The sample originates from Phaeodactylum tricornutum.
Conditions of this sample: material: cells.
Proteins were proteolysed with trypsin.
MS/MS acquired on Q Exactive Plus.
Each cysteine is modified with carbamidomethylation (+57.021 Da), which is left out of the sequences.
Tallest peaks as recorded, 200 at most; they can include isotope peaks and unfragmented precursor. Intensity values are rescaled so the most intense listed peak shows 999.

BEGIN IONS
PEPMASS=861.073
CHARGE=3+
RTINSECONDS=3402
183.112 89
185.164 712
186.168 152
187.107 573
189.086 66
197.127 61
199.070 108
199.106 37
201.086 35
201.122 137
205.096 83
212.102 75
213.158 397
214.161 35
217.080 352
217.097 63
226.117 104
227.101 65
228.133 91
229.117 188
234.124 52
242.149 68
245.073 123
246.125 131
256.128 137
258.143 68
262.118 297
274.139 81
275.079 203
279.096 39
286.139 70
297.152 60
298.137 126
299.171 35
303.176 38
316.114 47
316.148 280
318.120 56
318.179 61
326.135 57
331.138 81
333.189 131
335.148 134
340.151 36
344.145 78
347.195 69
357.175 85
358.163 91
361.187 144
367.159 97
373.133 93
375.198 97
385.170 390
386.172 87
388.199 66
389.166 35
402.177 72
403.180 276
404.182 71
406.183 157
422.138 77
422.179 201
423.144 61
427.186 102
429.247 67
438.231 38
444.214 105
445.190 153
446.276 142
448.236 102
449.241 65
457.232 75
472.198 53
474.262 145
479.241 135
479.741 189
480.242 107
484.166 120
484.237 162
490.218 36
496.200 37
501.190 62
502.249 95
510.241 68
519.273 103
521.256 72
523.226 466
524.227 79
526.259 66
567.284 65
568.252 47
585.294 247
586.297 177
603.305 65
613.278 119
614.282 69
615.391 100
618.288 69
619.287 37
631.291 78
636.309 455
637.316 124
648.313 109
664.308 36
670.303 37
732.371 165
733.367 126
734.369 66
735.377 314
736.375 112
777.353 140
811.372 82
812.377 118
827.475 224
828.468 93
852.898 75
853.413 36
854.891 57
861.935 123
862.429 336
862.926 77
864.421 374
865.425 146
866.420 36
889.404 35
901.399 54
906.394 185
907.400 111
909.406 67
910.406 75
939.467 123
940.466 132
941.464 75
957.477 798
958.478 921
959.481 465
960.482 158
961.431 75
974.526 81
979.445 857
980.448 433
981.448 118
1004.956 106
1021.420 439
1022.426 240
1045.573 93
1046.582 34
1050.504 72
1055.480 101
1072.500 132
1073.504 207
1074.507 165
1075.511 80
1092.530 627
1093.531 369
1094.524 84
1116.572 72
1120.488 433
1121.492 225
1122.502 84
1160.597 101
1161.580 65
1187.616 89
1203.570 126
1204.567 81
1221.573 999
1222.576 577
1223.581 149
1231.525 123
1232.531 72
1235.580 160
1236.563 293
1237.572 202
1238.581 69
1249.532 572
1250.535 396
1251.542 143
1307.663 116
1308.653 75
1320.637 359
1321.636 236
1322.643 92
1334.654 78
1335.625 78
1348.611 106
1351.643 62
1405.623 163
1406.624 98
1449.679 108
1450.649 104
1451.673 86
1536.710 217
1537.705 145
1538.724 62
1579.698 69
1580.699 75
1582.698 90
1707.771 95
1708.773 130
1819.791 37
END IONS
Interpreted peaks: 185.16: a2, 186.17: a2 isotope, 213.16: b2, 214.16: b2 isotope, 258.14: y2-H2O, 347.20: y3, 446.28: a4, 448.24: y4, 449.24: y4 isotope, 474.26: b4, 479.24: y8++, 567.28: y5-H2O, 585.29: y5, 586.30: y5 isotope, 618.29: y10++, 732.37: y6, 909.41: y16-NH3++, 939.47: y8-H2O, 940.47: y8-NH3, 941.46: y8-NH3 isotope, 957.48: y8, 958.48: y8 isotope, 959.48: y8 2nd isotope, 960.48: y8 3rd isotope, 1055.48: y9-NH3, 1072.50: y9, 1235.58: y10, 1334.65: y11, 1449.68: y12
Possible identities:
1) LVFNCLQGAEDVYDPQFHTAEK (90%)
Molecular formula: C115H169N29O37S
Calculated monoisotopic mass: 2580.1955 Da
Share of listed intensity explained: 20%
Backbone bonds with an ion: 11 of 21
Taxon: Phaeodactylum tricornutum
Neutral mass: 2580.197 Da